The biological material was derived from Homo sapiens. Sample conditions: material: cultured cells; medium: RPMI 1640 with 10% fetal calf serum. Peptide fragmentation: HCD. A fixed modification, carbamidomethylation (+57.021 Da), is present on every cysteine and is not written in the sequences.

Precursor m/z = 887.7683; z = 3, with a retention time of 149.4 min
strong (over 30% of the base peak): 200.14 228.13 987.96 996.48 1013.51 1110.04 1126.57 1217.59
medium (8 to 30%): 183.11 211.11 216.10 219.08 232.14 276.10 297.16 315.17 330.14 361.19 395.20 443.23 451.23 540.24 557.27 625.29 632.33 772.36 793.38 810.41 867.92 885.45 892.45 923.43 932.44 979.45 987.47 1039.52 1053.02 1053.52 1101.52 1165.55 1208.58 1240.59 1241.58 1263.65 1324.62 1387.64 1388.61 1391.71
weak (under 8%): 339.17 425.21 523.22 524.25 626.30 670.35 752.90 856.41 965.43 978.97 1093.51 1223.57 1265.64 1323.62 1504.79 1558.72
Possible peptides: {"NLSQNIQEDDLQHLQLFTEYGR": "99%"}
Elemental formula: C115H177N33O40
Calculated mass: 2660.2831 Da
Explained intensity: 72%
Cleavages seen: 18 of 21
Species: Homo sapiens
Observed mass: 2660.283 Da
Residues whose order the peaks leave open: N1-L2, H13-L14, G21-R22
Fragment ions: 200.14 [a2], 211.11 [b2-17], 216.10 [internal-SQ], 228.13 [b2], 232.14 [y2], 297.16 [b3-18], 315.17 [b3], 330.14 [internal-SQN], 395.20 [y3], 425.21 [b4-18], 443.23 [b4], 524.25 [y4], 540.24 [b5-17], 557.27 [b5], 625.29 [y5], 632.33 [y10(2+)], 670.35 [b6], 752.90 [y12(2+)], 772.36 [y6], 810.41 [y13(2+)], 867.92 [y14(2+)], 885.45 [y7], 923.43 [y15-18(2+)], 932.44 [y15(2+)], 987.47 [y16-18(2+)], 987.96 [y16-17(2+)], 996.48 [y16(2+)], 1013.51 [y8], 1053.02 [y17(2+)], 1053.52 [y17(2+) isotope], 1101.52 [y18-17(2+)], 1110.04 [y18(2+)], 1165.55 [y19-17(2+)], 1208.58 [y20-18(2+)], 1217.59 [y20(2+)], 1263.65 [y10], 1391.71 [y11], 1504.79 [y12]